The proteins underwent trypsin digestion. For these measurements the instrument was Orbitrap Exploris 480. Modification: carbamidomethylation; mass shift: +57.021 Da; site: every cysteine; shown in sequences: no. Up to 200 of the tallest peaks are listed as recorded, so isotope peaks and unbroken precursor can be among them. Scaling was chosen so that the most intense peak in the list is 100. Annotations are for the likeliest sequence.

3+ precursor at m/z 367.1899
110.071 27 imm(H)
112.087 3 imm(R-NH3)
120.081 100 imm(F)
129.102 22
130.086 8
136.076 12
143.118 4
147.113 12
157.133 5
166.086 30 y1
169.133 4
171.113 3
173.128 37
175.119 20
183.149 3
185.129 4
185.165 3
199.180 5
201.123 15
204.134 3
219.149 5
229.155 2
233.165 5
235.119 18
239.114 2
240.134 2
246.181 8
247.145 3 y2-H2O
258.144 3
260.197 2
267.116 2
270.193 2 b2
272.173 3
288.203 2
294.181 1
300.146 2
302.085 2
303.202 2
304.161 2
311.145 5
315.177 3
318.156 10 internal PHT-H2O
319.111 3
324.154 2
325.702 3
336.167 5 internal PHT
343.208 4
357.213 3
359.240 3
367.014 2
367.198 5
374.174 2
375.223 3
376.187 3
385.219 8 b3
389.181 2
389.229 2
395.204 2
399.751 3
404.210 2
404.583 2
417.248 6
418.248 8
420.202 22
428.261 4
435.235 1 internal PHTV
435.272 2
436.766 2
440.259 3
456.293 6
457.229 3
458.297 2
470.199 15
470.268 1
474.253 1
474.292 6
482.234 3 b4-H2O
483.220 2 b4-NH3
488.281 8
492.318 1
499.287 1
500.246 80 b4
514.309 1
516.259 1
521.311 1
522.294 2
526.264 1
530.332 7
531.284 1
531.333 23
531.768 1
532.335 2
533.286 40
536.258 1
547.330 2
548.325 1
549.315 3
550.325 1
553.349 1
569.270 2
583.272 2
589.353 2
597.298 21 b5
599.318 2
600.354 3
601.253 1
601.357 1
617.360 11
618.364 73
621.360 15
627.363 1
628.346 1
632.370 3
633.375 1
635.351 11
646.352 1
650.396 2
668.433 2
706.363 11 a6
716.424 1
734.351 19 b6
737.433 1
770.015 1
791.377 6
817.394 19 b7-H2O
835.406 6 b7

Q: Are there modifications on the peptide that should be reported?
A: The answer is no.

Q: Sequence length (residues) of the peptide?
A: It contains 9 residues.

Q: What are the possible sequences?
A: RLDDPHTVF
Est. probability: 99%

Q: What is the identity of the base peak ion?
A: At m/z 120.081: imm(F), corresponding to the immonium ion of phenylalanine.

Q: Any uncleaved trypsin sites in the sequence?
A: 1 altogether: after R1.

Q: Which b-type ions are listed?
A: b2, b3, b4, b5, b6 and b7.